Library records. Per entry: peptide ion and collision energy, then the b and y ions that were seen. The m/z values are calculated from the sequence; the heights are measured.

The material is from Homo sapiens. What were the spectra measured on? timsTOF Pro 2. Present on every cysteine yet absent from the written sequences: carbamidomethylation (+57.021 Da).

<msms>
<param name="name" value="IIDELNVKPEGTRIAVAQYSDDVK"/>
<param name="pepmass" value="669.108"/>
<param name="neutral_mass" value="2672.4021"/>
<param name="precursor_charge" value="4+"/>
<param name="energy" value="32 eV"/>
<productMz>246.181 361.208 761.897 797.440 854.389 874.944 988.526 1045.547 1166.611</productMz>
<ab>40 80 43 26 33 50 100 69 86</ab>
<ann>"y2" "y3" "y14 2+" "b7" "y7" "y16 2+" "y18 2+" "y19 2+" "y21 2+"</ann>
</msms>

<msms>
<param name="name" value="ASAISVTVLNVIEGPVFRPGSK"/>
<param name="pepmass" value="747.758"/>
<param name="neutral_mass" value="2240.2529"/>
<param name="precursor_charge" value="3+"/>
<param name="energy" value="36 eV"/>
<productMz>388.219 430.230 472.769 544.320 593.833 630.346 691.389 700.388 756.930 806.464 856.988 906.523 944.531 950.039 1006.581 1042.099 1073.574 1186.658 1285.726</productMz>
<ab>34 89 53 24 48 19 27 82 100 66 43 52 52 95 49 43 42 22 10</ab>
<ann>"y4" "b5" "y9 2+" "y5" "y11 2+" "b7" "y6" "y13 2+" "y14 2+" "y15 2+" "y16 2+" "y17 2+" "y9" "y18 2+" "y19 2+" "y20 2+" "y10" "y11" "y12"</ann>
</msms>

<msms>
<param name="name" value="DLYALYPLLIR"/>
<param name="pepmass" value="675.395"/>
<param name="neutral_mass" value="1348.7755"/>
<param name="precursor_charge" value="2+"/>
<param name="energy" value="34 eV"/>
<productMz>392.182 463.219 514.371 576.303 611.424 774.487 887.571 958.608 1121.672</productMz>
<ab>43 100 99 21 9 61 22 33 30</ab>
<ann>"b3" "b4" "y4" "b5" "y5" "y6" "y7" "y8" "y9"</ann>
</msms>

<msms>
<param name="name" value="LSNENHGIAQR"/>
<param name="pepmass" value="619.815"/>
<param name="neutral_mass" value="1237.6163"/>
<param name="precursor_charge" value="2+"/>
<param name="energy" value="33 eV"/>
<productMz>315.166 374.215 444.209 487.299 544.320 558.252 681.379 695.311 752.332 795.422 865.416 924.465 1038.508 1064.512 1125.540</productMz>
<ab>13 40 33 42 100 14 55 25 28 17 57 34 34 19 13</ab>
<ann>"b3" "y3" "b4" "y4" "y5" "b5" "y6" "b6" "b7" "y7" "b8" "y8" "y9" "b10" "y10"</ann>
</msms>

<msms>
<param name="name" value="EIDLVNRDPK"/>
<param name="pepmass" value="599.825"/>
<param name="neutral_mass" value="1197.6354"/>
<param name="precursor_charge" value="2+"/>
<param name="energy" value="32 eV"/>
<productMz>244.166 358.161 471.245 515.294 570.313 629.337 684.356 728.405 840.457 841.489 955.484 956.516 1052.537 1069.600</productMz>
<ab>21 6 5 2 3 16 3 16 2 10 100 19 2 3</ab>
<ann>"y2" "b3" "b4" "y4" "b5" "y5" "b6" "y6" "b7" "y7" "b8" "y8" "b9" "y9"</ann>
</msms>

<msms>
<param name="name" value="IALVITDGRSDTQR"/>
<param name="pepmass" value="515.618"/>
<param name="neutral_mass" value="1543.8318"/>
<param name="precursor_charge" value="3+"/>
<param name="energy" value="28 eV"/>
<productMz>298.213 397.281 404.225 410.207 467.720 518.244 519.252 574.786 606.284 624.321 680.863 685.867 716.381 726.440 934.434</productMz>
<ab>25 37 55 67 57 47 48 62 21 54 81 15 100 19 22</ab>
<ann>"b3" "b4" "y3" "y7 2+" "y8 2+" "y9 2+" "y4" "y10 2+" "y5" "y11 2+" "y12 2+" "b13 2+" "y13 2+" "b7" "y8"</ann>
</msms>

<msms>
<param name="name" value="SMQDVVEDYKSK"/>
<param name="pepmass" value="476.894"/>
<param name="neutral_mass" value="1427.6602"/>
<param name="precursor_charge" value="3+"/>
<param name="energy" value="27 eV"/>
<productMz>219.080 362.240 434.724 462.165 525.303 541.772 605.801 640.330 769.373 868.441 967.509 1082.536</productMz>
<ab>100 74 81 52 59 62 46 77 85 59 62 36</ab>
<ann>"b2" "y3" "y7 2+" "b4" "y4" "y9 2+" "y10 2+" "y5" "y6" "y7" "y8" "y9"</ann>
</msms>

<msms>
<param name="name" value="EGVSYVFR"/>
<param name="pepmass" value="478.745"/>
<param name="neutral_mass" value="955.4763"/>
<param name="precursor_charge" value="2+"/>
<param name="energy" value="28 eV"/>
<productMz>322.187 421.256 584.319 671.351 770.420 827.441</productMz>
<ab>42 100 24 66 34 31</ab>
<ann>"y2" "y3" "y4" "y5" "y6" "y7"</ann>
</msms>

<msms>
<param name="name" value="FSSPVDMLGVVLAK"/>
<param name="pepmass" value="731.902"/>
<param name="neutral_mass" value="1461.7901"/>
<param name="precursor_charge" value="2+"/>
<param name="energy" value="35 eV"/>
<productMz>322.140 331.234 586.392 699.476 764.328 830.517 877.412 945.544 1033.502 1044.612 1141.665 1228.697 1245.655 1316.692</productMz>
<ab>84 90 46 63 89 67 30 95 81 30 83 52 100 27</ab>
<ann>"b3" "y3" "y6" "y7" "b7" "y8" "b8" "y9" "b10" "y10" "y11" "y12" "b12" "b13"</ann>
</msms>

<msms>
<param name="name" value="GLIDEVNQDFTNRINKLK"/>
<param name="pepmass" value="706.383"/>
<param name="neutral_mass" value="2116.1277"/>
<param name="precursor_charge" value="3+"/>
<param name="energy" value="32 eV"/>
<productMz>284.197 388.292 443.285 502.335 615.419 624.857 745.907 795.442 859.963 917.476 974.018 986.611 1248.706</productMz>
<ab>39 39 85 50 27 44 45 49 44 100 68 9 40</ab>
<ann>"b3" "y3" "y7 2+" "y4" "y5" "y10 2+" "y12 2+" "y13 2+" "y14 2+" "y15 2+" "y16 2+" "y8" "y10"</ann>
</msms>

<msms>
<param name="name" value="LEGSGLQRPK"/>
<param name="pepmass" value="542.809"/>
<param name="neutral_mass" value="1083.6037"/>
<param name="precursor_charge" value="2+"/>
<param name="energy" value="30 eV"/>
<productMz>243.134 300.155 400.267 444.209 528.325 557.293 641.409 698.431 785.463 841.453 842.484 971.527</productMz>
<ab>22 7 15 9 31 18 34 38 16 15 100 18</ab>
<ann>"b2" "b3" "y3" "b5" "y4" "b6" "y5" "y6" "y7" "b8" "y8" "y9"</ann>
</msms>

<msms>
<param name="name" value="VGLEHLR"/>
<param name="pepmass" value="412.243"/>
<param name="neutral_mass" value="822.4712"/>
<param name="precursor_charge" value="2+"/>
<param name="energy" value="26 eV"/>
<productMz>270.181 288.203 425.262 536.283 554.305 667.389 724.410</productMz>
<ab>33 19 43 13 63 74 100</ab>
<ann>"b3" "y2" "y3" "b5" "y4" "y5" "y6"</ann>
</msms>